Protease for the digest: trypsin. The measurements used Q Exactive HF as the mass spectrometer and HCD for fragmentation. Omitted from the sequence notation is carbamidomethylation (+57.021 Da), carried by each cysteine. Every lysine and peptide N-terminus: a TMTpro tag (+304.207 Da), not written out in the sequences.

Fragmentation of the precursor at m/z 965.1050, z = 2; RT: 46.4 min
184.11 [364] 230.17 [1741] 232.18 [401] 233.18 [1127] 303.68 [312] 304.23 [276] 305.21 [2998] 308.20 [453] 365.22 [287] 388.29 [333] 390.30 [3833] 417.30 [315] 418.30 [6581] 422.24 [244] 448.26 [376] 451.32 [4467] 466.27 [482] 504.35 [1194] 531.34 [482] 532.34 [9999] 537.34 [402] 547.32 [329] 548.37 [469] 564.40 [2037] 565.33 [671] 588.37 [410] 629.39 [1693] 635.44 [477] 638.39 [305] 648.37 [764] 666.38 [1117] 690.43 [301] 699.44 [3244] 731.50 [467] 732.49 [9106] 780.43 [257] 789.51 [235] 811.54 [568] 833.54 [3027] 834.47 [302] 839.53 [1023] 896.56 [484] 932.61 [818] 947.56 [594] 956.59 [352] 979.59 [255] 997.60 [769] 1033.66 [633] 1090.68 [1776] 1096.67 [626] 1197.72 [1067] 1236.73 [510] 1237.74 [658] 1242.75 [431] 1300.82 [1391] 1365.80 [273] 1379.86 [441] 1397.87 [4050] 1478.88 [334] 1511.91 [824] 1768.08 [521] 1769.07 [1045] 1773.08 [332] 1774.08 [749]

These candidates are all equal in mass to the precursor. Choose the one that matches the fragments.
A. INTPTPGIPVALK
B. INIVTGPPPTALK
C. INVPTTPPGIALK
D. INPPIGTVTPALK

Candidate D, INPPIGTVTPALK.

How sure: 99%
Interpreted peaks:
451.32	y(1)
564.40	y(2)
635.44	y(3)
732.49	y(4)
833.54	y(5)
932.61	y(6)
1033.66	y(7)
1090.68	y(8)
1300.82	y(10)
1397.87	y(11)
699.44	y(11)^2+
1511.91	y(12)
418.30	b(1)
532.34	b(2)
629.39	b(3)
839.53	b(5)
896.56	b(6)
997.60	b(7)
1096.67	b(8)
1197.72	b(9)
1365.80	b(11)
1478.88	b(12)
1379.86	y(11)-H2O
690.43	y(11)-H2O^2+
979.59	b(7)-H2O
390.30	a(1)
504.35	a(2)
811.54	a(5)
956.59	parent-NH3^2+
308.20	internal PPI
365.22	internal PPIG
422.24	internal NPPI
466.27	internal PPIGT
565.33	internal PPIGTV
305.21	cleaved tag